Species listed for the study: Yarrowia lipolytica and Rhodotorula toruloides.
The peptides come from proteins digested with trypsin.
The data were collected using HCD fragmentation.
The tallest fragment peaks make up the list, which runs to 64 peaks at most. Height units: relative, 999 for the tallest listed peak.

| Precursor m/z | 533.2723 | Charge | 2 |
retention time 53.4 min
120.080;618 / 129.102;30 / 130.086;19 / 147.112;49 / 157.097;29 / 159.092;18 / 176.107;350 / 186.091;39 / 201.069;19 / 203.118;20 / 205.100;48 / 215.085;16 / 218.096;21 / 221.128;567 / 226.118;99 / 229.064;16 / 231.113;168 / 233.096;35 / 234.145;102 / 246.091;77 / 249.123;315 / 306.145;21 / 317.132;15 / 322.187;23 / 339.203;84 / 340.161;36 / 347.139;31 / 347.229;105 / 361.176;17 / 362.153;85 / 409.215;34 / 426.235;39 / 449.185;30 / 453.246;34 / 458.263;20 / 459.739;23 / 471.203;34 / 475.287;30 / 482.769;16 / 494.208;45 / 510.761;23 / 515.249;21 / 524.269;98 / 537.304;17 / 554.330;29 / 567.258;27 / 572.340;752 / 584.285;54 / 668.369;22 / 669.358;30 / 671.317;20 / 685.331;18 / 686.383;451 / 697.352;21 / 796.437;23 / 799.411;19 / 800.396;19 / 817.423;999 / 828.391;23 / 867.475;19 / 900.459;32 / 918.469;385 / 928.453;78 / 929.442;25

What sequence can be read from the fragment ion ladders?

The neutral mass calculated from the precursor m/z 533.2723 and charge 2+ is 1064.530 Da.

y ions, from the C-terminus, starting at water plus a proton (19.018):
y1 147.112: +128.094 = K
y2 234.145: +87.033 = S
y3 347.229: +113.084 = L/I
y4 475.287: +128.058 = Q
y5 572.340: +97.053 = P
y6 686.383: +114.043 = N
y7 817.423: +131.040 = M
y8 918.469: +101.046 = T
Remaining mass between the last y ion and MH+: 147.07 = F

Stepping through the b ions from the N-terminus, beginning from a proton (1.007):
b2 249.123: +248.116 = a gap that may be F + T (this step gives no order)
b4 494.208: +245.085 = a gap that may be M + N (this step gives no order)

For the matched peptide, FTMNPQLSK, the calculated mass is 1064.532 Da. Caveat: nothing in these steps tells L from I.

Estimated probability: 99%
Assigned peaks: 120.080: imm. F, 129.102: y1-H2O, 130.086: y1-NH3, 147.112: y1, 205.100: int(TM-CO), 215.085: int(TM-H2O), 218.096: int(MN-CO), 221.128: a2, 226.118: int(PQ), 231.113: b2-H2O, 233.096: int(TM), 234.145: y2, 246.091: int(MN), 249.123: b2, 339.203: int(PQL), 340.161: int(NPQ), 347.139: int(TMN), 347.229: y3, 362.153: b3-H2O, 409.215: y7 2+, 426.235: int(PQLS), 453.246: int(NPQL), 458.263: y4-NH3, 459.739: y8 2+, 471.203: int(MNPQ), 475.287: y4, 494.208: b4, 524.269: parent-H2O 2+, 554.330: y5-H2O, 572.340: y5, 668.369: y6-H2O, 669.358: y6-NH3, 686.383: y6, 799.411: y7-H2O, 800.396: y7-NH3, 817.423: y7, 900.459: y8-H2O, 918.469: y8